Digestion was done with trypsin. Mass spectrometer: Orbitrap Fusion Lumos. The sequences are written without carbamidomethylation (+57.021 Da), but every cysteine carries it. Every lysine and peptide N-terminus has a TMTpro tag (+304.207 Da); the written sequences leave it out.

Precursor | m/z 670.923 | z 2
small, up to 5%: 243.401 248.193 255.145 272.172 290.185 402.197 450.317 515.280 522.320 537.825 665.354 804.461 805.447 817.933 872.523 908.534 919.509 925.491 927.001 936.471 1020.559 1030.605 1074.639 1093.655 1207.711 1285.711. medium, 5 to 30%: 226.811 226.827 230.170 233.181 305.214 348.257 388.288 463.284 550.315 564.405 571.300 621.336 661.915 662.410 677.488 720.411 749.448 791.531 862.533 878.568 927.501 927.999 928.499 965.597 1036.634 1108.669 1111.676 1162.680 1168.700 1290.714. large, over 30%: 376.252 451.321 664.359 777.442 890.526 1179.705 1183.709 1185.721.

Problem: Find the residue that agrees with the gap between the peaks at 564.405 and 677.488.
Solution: The observed gap, 113.083, agrees with the residue mass of leucine or isoleucine (L/I), 113.084.

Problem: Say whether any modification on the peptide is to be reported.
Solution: Nope.

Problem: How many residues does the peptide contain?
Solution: Number of residues: 7.

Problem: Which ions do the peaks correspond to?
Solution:
mz,ion
451.321,y1
564.405,y2
677.488,y3
791.531,y4
878.568,y5
965.597,y6
376.252,b1
463.284,b2
550.315,b3
664.359,b4
777.442,b5
890.526,b6
872.523,b6-H2O
348.257,a1
522.320,a3
749.448,a5
862.533,a6
661.915,p-H2O^2
662.410,p-NH3^2
402.197,int. SSNL
305.214,cleaved tag

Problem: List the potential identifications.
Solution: ASSNLIK [fairly high]
Probable second peptide in the scan: AMNVSEAKPMAPR (3+), giving y2 272.172, y5 571.300, b3 621.336, y7 1074.639, y9 1290.714